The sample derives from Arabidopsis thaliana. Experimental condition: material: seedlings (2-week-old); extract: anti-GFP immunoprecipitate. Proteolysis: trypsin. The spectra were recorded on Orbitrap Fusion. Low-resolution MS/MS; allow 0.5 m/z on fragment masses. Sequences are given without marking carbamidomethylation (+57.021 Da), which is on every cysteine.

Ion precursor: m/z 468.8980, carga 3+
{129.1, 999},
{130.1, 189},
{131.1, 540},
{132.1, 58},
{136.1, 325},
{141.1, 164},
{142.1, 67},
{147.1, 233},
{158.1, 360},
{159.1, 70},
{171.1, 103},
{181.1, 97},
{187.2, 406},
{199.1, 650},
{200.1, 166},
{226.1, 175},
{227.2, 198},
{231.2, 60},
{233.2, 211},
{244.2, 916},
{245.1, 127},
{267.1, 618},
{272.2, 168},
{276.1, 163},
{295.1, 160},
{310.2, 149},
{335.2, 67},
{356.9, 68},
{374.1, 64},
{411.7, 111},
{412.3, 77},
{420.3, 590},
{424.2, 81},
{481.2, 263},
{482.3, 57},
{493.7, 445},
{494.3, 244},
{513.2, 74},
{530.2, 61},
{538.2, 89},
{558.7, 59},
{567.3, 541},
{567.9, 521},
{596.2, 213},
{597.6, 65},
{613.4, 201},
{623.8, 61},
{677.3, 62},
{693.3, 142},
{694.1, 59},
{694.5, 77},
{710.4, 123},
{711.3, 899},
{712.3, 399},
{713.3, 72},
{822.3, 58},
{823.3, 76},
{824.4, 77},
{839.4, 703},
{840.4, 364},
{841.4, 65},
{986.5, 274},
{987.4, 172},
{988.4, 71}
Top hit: VAVSPDGSLCASGGK
Reliability: 0.65
Other candidates: VAYFGSSVSSICK, probability 0.05
More than one peptide fits the precursor and some of the fragments.
Peak identities (best match): y1-H2O = 129.1; y3++ = 131.1; y1 = 147.1; b2 = 171.1; b10++ = 493.7; b10 = 986.5; b10 iso1 = 987.4